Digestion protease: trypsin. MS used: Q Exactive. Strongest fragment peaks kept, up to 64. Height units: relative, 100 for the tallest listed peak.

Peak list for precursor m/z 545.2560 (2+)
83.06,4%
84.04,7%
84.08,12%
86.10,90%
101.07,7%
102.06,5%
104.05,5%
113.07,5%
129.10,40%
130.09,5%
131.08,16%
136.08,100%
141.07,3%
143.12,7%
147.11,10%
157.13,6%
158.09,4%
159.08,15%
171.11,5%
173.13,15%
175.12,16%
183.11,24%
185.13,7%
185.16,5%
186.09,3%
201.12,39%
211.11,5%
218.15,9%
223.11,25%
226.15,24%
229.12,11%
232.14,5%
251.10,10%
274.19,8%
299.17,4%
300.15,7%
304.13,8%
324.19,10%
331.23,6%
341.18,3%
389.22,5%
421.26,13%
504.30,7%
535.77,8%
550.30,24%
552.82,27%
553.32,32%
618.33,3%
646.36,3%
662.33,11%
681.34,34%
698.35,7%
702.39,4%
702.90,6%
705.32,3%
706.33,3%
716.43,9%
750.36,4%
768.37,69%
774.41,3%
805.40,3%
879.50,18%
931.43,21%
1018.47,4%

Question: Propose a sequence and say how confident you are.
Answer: ASYSMEFVR [99%]

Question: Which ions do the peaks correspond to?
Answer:
| m/z | ion |
|---|---|
| 84.04 | imm(E-H2O) |
| 102.06 | imm(E) |
| 104.05 | imm(M) |
| 131.08 | a2 |
| 136.08 | imm(Y) |
| 141.07 | b2-H2O |
| 158.09 | y1-NH3 |
| 159.08 | b2 |
| 175.12 | y1 |
| 274.19 | y2 |
| 304.13 | b3-H2O |
| 421.26 | y3 |
| 550.30 | y4 |
| 681.34 | y5 |
| 750.36 | y6-H2O |
| 768.37 | y6 |
| 931.43 | y7 |
| 1018.47 | y8 |

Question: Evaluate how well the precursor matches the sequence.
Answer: The expected m/z is 545.2553, making the error +1.3 ppm.